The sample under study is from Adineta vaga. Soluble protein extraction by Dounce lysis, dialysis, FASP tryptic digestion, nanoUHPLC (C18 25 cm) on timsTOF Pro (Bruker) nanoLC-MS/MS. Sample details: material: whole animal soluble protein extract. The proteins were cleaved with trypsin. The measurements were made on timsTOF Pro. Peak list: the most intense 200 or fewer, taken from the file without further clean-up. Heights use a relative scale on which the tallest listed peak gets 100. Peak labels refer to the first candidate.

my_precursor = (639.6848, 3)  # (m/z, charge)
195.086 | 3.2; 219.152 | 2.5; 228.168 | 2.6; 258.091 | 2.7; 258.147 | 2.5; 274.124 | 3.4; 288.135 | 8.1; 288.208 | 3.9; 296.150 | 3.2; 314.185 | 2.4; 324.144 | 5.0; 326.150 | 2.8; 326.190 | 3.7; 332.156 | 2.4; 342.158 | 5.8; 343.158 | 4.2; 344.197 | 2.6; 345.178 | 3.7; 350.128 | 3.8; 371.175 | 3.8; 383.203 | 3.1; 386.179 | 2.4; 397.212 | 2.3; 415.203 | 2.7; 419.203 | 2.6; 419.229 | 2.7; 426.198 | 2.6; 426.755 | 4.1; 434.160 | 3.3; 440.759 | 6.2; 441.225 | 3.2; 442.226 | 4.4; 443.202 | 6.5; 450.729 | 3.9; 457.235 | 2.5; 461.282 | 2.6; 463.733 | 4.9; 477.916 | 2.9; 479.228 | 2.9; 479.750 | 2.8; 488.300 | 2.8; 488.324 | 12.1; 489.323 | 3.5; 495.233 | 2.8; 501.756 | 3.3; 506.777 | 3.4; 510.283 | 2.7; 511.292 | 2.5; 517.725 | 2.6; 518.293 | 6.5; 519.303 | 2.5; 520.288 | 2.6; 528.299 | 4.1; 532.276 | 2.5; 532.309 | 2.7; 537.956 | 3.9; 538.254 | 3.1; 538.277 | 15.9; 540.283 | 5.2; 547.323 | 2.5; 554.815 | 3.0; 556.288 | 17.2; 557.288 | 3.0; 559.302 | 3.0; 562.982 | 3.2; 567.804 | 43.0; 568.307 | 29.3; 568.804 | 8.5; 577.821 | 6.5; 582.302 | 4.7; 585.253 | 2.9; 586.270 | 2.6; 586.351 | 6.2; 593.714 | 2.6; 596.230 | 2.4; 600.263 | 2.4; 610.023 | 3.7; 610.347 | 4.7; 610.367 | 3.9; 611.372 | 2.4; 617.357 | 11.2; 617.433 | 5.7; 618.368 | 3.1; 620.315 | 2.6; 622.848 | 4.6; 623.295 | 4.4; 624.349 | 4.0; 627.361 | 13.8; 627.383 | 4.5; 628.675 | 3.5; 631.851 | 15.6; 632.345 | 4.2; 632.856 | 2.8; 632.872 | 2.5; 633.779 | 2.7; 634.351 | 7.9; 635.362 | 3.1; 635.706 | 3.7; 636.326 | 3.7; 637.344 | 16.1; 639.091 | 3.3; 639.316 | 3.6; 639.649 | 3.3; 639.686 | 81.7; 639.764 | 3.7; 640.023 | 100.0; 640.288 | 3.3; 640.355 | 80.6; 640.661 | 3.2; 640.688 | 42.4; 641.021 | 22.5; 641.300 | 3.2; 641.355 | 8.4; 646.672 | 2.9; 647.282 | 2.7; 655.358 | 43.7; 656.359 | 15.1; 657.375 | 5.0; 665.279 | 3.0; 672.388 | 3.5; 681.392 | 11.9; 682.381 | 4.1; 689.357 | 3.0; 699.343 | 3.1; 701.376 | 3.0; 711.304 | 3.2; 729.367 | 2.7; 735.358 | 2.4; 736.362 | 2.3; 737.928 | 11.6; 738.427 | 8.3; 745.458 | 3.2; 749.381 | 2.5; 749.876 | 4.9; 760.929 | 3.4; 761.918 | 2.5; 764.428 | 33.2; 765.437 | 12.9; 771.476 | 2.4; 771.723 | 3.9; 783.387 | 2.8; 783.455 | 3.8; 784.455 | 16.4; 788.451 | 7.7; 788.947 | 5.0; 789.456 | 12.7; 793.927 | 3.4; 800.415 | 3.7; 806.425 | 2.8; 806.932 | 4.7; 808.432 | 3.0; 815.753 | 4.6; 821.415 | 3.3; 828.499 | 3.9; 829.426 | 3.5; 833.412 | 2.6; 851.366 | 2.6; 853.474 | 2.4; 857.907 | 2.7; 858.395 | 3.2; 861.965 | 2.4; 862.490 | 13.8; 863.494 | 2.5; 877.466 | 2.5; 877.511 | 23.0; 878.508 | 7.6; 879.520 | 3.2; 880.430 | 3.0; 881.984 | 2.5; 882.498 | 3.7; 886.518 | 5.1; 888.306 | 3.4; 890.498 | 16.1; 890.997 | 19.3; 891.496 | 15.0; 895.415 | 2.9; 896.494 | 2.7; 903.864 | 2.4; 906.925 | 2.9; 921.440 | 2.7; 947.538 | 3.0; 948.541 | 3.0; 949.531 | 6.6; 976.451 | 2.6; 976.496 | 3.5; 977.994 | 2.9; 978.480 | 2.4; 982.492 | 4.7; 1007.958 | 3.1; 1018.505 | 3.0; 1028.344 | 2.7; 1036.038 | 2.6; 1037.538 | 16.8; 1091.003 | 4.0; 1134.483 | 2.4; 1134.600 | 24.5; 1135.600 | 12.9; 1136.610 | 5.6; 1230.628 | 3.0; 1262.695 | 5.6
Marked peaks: {"288.208": "y2 +IR", "488.324": "y4 +SI", "617.357": "y5 +E", "764.428": "y6 +F", "877.511": "y7 +L", "1037.538": "y8 +C(+57.02)", "1134.600": "y9 +P", "567.804": "y9²⁺", "1262.695": "y10 +K", "631.851": "y10²⁺", "681.392": "y11²⁺ +V", "737.928": "y12²⁺ +L", "788.451": "y13²⁺ +T", "890.498": "y15²⁺ +GF", "195.086": "b2 +HG", "342.158": "b3 +F", "443.202": "b4 +T", "556.288": "b5 +L", "655.358": "b6 +V", "783.455": "b7 +K", "440.759": "b8²⁺ +P", "622.848": "y10-H2O²⁺", "672.388": "y11-H2O²⁺", "853.474": "y14-NH3²⁺", "881.984": "y15-NH3²⁺", "324.144": "b3-H2O", "538.277": "b5-H2O", "637.344": "b6-H2O", "862.490": "b8-H2O", "749.876": "b13-H2O²⁺", "806.425": "b14-H2O²⁺", "627.361": "a6", "639.686": "parent³⁺", "258.091": "internal-PC(+57.02)", "274.124": "internal-C(+57.02)L", "371.175": "internal-PC(+57.02)L", "419.229": "internal-GFTL", "489.323": "y4 M+1", "557.288": "b5 M+1", "568.307": "y9²⁺ M+1", "568.804": "y9²⁺ M+2", "640.023": "parent³⁺ M+1", "640.355": "parent³⁺ M+2", "640.688": "parent³⁺ M+3", "656.359": "b6 M+1", "738.427": "y12²⁺ M+1", "765.437": "y6 M+1", "788.947": "y13²⁺ M+1", "806.932": "b14-H2O²⁺ M+1", "863.494": "b8-H2O M+1", "878.508": "y7 M+1", "890.997": "y15²⁺ M+1", "891.496": "y15²⁺ M+2", "1135.600": "y9 M+1", "1136.610": "y9 M+2"}
What it could be:
#1 HGFTLVKPC(+57.02)LFESIIR (confidence 99%)
Share of listed intensity explained: 62% | Observed mass: 1916.033 Da